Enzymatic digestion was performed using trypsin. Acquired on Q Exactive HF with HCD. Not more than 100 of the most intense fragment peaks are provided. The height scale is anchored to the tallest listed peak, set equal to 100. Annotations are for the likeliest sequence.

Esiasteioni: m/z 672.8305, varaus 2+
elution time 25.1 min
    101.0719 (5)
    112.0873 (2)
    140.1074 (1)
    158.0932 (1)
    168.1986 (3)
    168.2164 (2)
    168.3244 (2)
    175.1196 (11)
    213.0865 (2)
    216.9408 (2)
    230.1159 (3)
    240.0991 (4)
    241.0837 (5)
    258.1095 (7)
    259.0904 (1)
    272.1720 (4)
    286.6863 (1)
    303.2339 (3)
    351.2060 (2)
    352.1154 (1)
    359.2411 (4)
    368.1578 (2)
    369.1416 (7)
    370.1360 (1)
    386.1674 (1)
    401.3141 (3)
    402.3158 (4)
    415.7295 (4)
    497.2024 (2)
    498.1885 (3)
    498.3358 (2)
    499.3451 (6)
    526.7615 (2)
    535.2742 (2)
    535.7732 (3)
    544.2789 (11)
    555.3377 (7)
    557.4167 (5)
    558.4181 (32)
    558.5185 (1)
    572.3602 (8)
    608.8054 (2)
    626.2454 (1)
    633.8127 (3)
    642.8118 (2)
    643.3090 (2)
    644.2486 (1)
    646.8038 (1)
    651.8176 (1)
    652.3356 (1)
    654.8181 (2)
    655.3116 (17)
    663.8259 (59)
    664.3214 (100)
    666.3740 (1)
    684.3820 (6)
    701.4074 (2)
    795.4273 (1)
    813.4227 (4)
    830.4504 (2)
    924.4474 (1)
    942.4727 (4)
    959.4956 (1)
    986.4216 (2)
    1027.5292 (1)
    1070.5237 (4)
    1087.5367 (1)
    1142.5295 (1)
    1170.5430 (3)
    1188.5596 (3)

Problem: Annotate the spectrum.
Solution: y1 +R = 175.12, y2 +K[+56.0262] = 359.24, y4 +GR = 572.36, y5 +E = 701.41, y5++ = 351.21, y6 +E = 830.45, y6++ = 415.73, y7 +E = 959.50, y8++ +Q = 544.28, y9++ +E = 608.81, b2 +QE = 258.11, b3 +Q = 386.17, b5 +EE = 644.25, b8 +EGR = 986.42, b9 +K[+56.0262] = 1170.54, y1-NH3 = 158.09, y4-NH3 = 555.34, y5-NH3 = 684.38, y6-NH3 = 813.42, y7-NH3 = 942.47, y8-NH3 = 1070.52, y8-H2O++ = 535.27, y8-NH3++ = 535.77, b2-H2O = 240.10, b2-NH3 = 241.08, b3-H2O = 368.16, b3-NH3 = 369.14, b4-H2O = 497.20, b4-NH3 = 498.19, b5-H2O = 626.25, a1 = 101.07, a2 = 230.12, precursor-H2O++ = 663.83, precursor-NH3++ = 664.32, immonium R-NH3 = 112.09

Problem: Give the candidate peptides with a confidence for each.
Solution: QEQEEEGRK[+56.0262]R 0.90